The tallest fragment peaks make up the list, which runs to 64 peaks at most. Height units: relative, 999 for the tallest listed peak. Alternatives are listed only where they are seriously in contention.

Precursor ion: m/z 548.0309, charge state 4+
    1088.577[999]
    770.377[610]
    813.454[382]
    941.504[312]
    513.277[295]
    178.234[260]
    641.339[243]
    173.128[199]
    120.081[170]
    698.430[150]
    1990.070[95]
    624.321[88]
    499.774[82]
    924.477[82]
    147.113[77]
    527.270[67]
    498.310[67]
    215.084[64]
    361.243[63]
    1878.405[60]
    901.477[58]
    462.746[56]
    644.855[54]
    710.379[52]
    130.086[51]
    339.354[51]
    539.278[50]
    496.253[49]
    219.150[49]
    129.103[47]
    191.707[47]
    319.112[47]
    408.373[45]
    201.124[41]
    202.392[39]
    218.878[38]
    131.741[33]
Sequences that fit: {"QRLDQEMTVFQDSLHTLK": "99%"}
Formula: C94H153N27O31S; Error: -0.1 ppm; Intensity explained: 79%; Source protein: Prefoldin subunit 5-like (LOC113507712, A0A7E5X235); Neutral mass: 2188.094 Da; Stretches of unproven order: Q1-D4, T8-V9, S13-L14, T16-L17
What each peak is:
    1088.577[999] y9
    770.377[610] b6
    813.454[382] y7
    941.504[312] y8
    513.277[295] b4
    178.234[260] ?
    641.339[243] b5
    173.128[199] internal-TV-CO
    120.081[170] Imm-F
    698.430[150] y6
    1990.070[95] ?
    624.321[88] b5-NH3
    499.774[82] ?
    924.477[82] y8-NH3
    147.113[77] y1
    527.270[67] ?
    498.310[67] y4
    215.084[64] ?
    361.243[63] y3
    1878.405[60] ?
    901.477[58] ?
    462.746[56] y8-NH3^2
    644.855[54] y11^2
    710.379[52] y12^2
    130.086[51] y1-NH3
    339.354[51] ?
    539.278[50] ?
    496.253[49] b4-NH3
    219.150[49] ?
    129.103[47] y1-H2O
    191.707[47] ?
    319.112[47] ?
    408.373[45] ?
    201.124[41] internal-TV
    202.392[39] ?
    218.878[38] ?
    131.741[33] ?

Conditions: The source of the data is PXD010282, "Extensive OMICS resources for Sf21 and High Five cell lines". Species listed for the study: Spodoptera frugiperda and Trichoplusia ni. Recorded for this sample: strain: High Five; material: cells; extract: tryptic peptides, high pH reversed-phase prefractionated; method: MaxQuant Andromeda peak list, HCD FTMS. Enzyme used for proteolysis: trypsin. Fragment m/z values are singly charged equivalents where a charge could be assigned, and as recorded otherwise.